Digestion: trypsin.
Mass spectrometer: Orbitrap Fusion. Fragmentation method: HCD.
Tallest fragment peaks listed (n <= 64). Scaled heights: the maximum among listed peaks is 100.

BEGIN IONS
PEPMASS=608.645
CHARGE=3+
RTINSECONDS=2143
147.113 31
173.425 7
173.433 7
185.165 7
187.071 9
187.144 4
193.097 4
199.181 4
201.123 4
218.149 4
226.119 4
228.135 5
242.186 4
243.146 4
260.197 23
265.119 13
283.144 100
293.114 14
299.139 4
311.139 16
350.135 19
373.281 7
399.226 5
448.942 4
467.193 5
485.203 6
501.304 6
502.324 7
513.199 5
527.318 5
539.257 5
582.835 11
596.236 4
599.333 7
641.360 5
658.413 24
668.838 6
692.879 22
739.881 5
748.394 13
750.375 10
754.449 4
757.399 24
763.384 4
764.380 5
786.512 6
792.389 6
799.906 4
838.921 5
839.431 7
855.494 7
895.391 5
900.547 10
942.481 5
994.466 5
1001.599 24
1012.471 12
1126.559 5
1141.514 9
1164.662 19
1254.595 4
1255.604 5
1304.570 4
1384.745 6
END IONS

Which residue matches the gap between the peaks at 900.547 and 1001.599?
The match is threonine (T): gap 101.052, residue mass 101.048.

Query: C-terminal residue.
Lysine [K].

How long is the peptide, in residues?
Number of residues: 15.

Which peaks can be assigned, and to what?
147.11 y1
260.20 y2
373.28 y3
187.14 y3(2+)
658.41 y6
786.51 y7
900.55 y8
1001.60 y9
501.30 y9(2+)
1164.66 y10
582.84 y10(2+)
1384.75 y12
692.88 y12(2+)
757.40 y13(2+)
311.14 b2
242.19 y2-18
748.39 y13-18(2+)
283.14 a2
187.07 internal EG
243.15 internal NK
265.12 internal YT
293.11 internal YE
350.14 internal YEG
399.23 internal GIN(+0.98)I
485.20 internal GYYT
513.20 internal YEGY

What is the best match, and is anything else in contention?
FYEGYYTNKGIN(+0.98)IIK
Posterior probability: 0.95

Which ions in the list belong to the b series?
b2.